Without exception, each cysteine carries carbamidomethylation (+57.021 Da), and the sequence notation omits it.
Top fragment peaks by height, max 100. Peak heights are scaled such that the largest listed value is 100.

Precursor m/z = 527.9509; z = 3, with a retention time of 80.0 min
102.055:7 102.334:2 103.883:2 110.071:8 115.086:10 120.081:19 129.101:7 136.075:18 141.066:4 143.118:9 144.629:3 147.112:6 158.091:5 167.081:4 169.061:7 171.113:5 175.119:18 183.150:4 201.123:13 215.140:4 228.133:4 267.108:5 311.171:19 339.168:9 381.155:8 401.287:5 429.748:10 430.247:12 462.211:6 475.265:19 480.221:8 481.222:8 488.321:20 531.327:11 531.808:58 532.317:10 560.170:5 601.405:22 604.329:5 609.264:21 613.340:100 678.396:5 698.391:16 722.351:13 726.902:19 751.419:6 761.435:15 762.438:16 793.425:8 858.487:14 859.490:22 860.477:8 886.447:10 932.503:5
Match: EGGLYLRDFGSLVR - 99%
PTMs: none
Monoisotopic mass: 1580.8311 Da
Precursor error: -0.1 ppm
Share of listed intensity explained: 55%
Bond coverage: 9 of 13
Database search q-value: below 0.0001
Precursor neutral mass: 1580.831 Da
Peak assignments: a(1) (102.055), Imm-F (120.081), Imm-Y (136.075), int GL-CO (143.118), y(1)-NH3 (158.091), b(2)-H2O (169.061), int GL (171.113), y(1) (175.119), int SL (201.123), int GGL (228.133), b(4)-H2O (339.168), y(8)++ (475.265), y(5) (531.327), y(9)++ (531.808), y(10)-H2O++ (604.329), y(10)++ (613.340), y(6) (678.396), y(12)++ (698.391), y(13)++ (726.902), y(7) (793.425), b(8)-H2O (886.447), y(8)-NH3 (932.503)

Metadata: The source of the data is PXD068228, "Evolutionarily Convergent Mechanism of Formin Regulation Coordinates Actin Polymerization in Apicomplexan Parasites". Organism(s): Toxoplasma gondii ME49. Bead-bound proteins boiled in reducing buffer, partly separated on 12% Bis-Tris gel, Coomassie-stained, excised, reduced, alkylated, trypsin-digested in gel; 2 h C18 nanoLC on Orbitrap Eclipse, data-dependent HCD MS2. Recorded for this sample: strain: ME49; extract: in-gel tryptic digest. Peptides were generated by digestion with trypsin. Run on Orbitrap Eclipse.